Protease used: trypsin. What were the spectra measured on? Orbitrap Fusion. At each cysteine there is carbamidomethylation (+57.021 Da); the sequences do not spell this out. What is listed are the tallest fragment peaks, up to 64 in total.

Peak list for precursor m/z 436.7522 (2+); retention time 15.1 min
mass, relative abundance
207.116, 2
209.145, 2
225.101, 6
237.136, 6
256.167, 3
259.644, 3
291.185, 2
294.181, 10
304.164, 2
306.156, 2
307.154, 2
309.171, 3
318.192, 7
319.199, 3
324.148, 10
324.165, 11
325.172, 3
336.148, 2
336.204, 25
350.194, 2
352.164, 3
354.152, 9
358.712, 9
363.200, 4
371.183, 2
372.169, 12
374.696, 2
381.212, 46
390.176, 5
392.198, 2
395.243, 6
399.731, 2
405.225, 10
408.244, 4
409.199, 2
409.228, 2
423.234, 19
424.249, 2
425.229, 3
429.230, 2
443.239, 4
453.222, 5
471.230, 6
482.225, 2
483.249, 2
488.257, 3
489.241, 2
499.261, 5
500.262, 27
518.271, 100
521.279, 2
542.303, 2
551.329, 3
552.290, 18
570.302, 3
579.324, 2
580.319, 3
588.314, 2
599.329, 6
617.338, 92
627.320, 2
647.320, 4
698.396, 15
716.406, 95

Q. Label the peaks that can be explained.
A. 294.181 [y_2 +FK], 381.212 [y_3 +S], 518.271 [y_4 +H], 259.644 [y_4^2+], 617.338 [y_5 +V], 309.171 [y_5^2+], 716.406 [y_6 +V], 358.712 [y_6^2+], 408.244 [y_7^2+ +V], 256.167 [b_3 +GVV], 579.324 [b_6 +VHS], 363.200 [y_3-H2O], 500.262 [y_4-H2O], 599.329 [y_5-H2O], 698.396 [y_6-H2O], 350.194 [y_6-NH3^2+], 399.731 [y_7-NH3^2+], 551.329 [a_6], 237.136 [int. VH], 306.156 [int. VHS-H2O], 324.165 [int. VHS], 336.204 [int. VVH], 372.169 [int. HSF], 423.234 [int. VVHS]

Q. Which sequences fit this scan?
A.
  GVVVHSFK - confident

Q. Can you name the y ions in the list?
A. y2, y3, y4, y5, y6 and y7.

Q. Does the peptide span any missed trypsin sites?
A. Count: 0.

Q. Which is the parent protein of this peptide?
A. Polyphosphate:nucleotide phosphotransferase, PPK2 family (SAMN02927916_3055, A0ABY0LVV4, Flavobacterium anhuiense), residues 86 to 93; the same sequence is also encoded elsewhere (other genes: 2).